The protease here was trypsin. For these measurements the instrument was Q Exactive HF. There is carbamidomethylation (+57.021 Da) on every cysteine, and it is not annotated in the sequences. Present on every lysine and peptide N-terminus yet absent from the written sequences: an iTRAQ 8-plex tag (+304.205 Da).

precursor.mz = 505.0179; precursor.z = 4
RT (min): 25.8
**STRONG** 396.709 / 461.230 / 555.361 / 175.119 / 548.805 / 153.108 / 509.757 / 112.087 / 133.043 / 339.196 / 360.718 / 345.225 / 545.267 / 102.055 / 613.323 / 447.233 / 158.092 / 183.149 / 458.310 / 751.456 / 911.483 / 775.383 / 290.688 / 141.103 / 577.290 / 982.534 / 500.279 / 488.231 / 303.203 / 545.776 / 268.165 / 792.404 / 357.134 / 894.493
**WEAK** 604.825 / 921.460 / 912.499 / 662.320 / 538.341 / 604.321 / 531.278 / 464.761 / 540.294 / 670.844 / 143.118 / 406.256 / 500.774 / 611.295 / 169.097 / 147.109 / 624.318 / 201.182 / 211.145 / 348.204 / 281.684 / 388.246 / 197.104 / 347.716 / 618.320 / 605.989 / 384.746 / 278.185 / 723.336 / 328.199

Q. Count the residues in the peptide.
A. Residue count: 15.

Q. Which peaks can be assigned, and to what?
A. 396.709 = b4(2+), 461.230 = b5(2+), 555.361 = y5, 175.119 = y1, 548.805 = y10(2+), 509.757 = b6(2+), 112.087 = imm. R-NH3, 133.043 = imm. C(cam), 339.196 = b3(2+), 345.225 = y3, 545.267 = b7(2+), 102.055 = imm. E, 613.323 = y11(2+), 158.092 = y1-NH3, 183.149 = int(PL-CO), 458.310 = y4, 751.456 = y7-NH3, 911.483 = y8-NH3, 775.383 = b4-NH3, 141.103 = int(PA-CO), 577.290 = b13(3+), 982.534 = y9-NH3, 500.279 = y9(2+), 488.231 = b10(3+), 268.165 = int(PLG), 792.404 = b4, 604.825 = y11-NH3(2+), 921.460 = b5, 662.320 = y12-NH3(2+), 538.341 = y5-NH3, 604.321 = y11-H2O(2+), 464.761 = y8(2+), 540.294 = y10-NH3(2+), 670.844 = y12(2+), 406.256 = b1, 169.097 = int(PA), 211.145 = int(PL), 281.684 = b2(2+), 347.716 = y6-NH3(2+), 384.746 = y7(2+), 278.185 = y5(2+), 723.336 = b10-NH3(2+), 328.199 = y3-NH3

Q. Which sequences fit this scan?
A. TRDDEPACGRPLGIR 99%

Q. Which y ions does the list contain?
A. y1, y3, y4, y5, y7, y8, y9, y10, y11 and y12.

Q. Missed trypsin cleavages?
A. 1 missed: after R2.